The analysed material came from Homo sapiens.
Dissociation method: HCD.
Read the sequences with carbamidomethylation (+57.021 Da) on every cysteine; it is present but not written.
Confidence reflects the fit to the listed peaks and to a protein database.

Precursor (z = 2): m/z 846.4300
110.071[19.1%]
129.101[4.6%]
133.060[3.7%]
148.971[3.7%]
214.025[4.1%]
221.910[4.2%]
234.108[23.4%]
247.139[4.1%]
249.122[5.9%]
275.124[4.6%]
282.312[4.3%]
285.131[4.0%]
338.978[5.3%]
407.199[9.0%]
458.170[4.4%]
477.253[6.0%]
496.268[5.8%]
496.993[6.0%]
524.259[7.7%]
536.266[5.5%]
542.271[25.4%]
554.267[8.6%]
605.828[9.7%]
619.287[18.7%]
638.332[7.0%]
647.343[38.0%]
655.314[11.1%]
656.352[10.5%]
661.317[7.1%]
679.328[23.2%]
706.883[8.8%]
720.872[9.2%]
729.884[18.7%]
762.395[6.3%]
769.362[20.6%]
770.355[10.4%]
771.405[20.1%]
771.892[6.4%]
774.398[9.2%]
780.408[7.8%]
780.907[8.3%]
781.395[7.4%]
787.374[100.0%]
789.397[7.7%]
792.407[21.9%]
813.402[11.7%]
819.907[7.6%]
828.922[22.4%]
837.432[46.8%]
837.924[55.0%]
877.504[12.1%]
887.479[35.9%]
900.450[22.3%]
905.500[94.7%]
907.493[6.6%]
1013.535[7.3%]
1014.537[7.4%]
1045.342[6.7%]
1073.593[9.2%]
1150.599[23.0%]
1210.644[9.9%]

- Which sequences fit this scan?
  #1 EKFHHLIPAHTFTN (0.90)

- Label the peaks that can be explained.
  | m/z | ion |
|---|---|
| 133.060 | y1 |
| 234.108 | y2 |
| 619.287 | y5 |
| 787.374 | y7 |
| 900.450 | y8 |
| 1013.535 | y9 |
| 1150.599 | y10 |
| 542.271 | b4 |
| 679.328 | b5 |
| 792.407 | b6 |
| 905.500 | b7 |
| 1073.593 | b9 |
| 1210.644 | b10 |
| 605.828 | b10²⁺ |
| 656.352 | b11²⁺ |
| 729.884 | b12²⁺ |
| 780.408 | b13²⁺ |
| 769.362 | y7-H2O |
| 770.355 | y7-NH3 |
| 524.259 | b4-H2O |
| 661.317 | b5-H2O |
| 774.398 | b6-H2O |
| 887.479 | b7-H2O |
| 647.343 | b11-H2O²⁺ |
| 720.872 | b12-H2O²⁺ |
| 771.405 | b13-H2O²⁺ |
| 771.892 | b13-NH3²⁺ |
| 877.504 | a7 |
| 837.432 | parent-H2O²⁺ |
| 837.924 | parent-NH3²⁺ |
| 249.122 | internal-TF |
| 275.124 | internal-HH |
| 285.131 | internal-FH |
| 554.267 | internal-PAHTF |
| 655.314 | internal-PAHTFT |
| 110.071 | immonium H |
| 780.907 | b13²⁺+i |
| 1014.537 | y9+i |

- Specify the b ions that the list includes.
  b4, b5, b6, b7, b9, b10, b11, b12 and b13.

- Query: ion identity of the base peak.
  The peak at m/z 787.374 is assigned to y7, which represents the last 7 residues (PAHTFTN), charge 1+.